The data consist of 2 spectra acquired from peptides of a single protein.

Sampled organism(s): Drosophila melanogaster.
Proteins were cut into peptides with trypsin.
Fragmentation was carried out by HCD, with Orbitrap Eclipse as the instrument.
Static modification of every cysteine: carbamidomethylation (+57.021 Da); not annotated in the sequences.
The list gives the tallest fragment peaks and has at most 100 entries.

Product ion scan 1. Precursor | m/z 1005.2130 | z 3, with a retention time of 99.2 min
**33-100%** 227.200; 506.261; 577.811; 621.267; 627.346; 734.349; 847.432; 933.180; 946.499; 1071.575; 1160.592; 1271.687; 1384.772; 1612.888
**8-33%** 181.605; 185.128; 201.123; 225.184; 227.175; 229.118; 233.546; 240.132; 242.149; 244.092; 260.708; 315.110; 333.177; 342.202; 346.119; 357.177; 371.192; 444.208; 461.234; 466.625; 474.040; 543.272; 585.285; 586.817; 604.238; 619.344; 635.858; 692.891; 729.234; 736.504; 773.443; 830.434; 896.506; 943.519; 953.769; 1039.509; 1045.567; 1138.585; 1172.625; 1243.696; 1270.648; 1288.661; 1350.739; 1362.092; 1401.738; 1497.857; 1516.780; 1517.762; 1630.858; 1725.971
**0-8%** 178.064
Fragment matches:
  333.177 y3
  461.234 y4
  621.267 y5
  734.349 y6
  847.432 y7
  946.499 y8
  1045.567 y9
  1160.592 y10
  1288.661 y11
  1401.738 y12
  229.118 b2
  830.434 b8
  943.519 b9
  1071.575 b10
  1172.625 b11
  586.817 b11(2+)
  1271.687 b12
  1384.772 b13
  692.891 b13(2+)
  1497.857 b14
  1612.888 b15
  1725.971 b16
  444.208 y4-NH3
  604.238 y5-NH3
  1270.648 y11-H2O
  577.811 b11-H2O(2+)
  627.346 b12-H2O(2+)
  201.123 a2
  1243.696 a12
  227.175 int. LL
  242.149 int. LQ
  244.092 int. QD
  342.202 int. ILD
  346.119 int. CQG
  357.177 int. DLQ
Best hit: EVTSGSRLLQTVILDLQDVVLICQGEK - almost certain, 99%

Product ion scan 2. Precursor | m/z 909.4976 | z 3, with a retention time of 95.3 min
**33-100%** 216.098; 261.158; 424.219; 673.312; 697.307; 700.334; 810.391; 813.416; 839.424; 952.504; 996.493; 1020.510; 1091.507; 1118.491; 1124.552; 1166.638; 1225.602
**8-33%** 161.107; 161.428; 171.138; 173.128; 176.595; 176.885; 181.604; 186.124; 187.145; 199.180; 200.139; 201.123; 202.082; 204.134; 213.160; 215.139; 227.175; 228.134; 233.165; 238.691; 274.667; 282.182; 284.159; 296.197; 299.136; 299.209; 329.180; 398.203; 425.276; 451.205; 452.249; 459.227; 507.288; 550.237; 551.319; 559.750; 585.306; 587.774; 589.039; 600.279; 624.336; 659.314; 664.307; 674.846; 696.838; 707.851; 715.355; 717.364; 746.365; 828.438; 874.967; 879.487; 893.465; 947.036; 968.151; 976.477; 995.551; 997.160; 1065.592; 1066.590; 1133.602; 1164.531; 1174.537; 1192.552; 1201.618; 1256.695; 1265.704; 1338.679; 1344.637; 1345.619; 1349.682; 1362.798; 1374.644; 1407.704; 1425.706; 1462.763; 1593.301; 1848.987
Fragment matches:
  204.134 y2
  261.158 y3
  424.219 y4
  624.336 y6
  839.424 y8
  952.504 y9
  1065.592 y10
  1166.638 y11
  1265.704 y12
  216.098 b2
  329.180 b3
  879.487 b8
  674.846 b12(2+)
  186.124 y2-H2O
  452.249 int. PPEK
  551.319 int. PPEKV
  1066.590 y10 M+1
Best hit: TNLPPEKVPWDALVTLLSQSIYGGK - almost certain, 99%

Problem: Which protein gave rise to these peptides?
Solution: Dynein heavy chain, cytoplasmic (Dhc64C, P37276).